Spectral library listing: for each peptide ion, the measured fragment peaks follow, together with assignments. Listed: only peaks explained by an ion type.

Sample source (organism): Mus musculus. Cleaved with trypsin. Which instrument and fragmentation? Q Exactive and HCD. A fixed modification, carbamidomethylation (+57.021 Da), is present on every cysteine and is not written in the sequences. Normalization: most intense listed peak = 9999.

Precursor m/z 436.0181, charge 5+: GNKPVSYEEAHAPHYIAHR
158.092 -- 988 (y1-NH3)
175.118 -- 5790 (y1)
280.139 -- 1251 (AHA internal)
283.139 -- 2053 (b3-NH3)
312.177 -- 1100 (y2)
320.134 -- 1071 (EAH-H2O internal)
338.144 -- 1538 (EAH internal)
380.190 -- 1328 (b4-NH3)
383.213 -- 5911 (y3)
397.218 -- 2267 (b4)
398.713 -- 1989 (y6^2)
409.181 -- 1529 (EAHA internal)
447.240 -- 2286 (y7^2)
482.758 -- 1037 (y8^2)
551.286 -- 1235 (y9^2)
586.804 -- 1435 (y10^2)
651.325 -- 1342 (y11^2)
659.360 -- 5905 (y5)
715.848 -- 1696 (y12^2)
796.416 -- 1233 (y6)
893.471 -- 9999 (y7)
964.511 -- 2790 (y8)
Match confidence: 0.99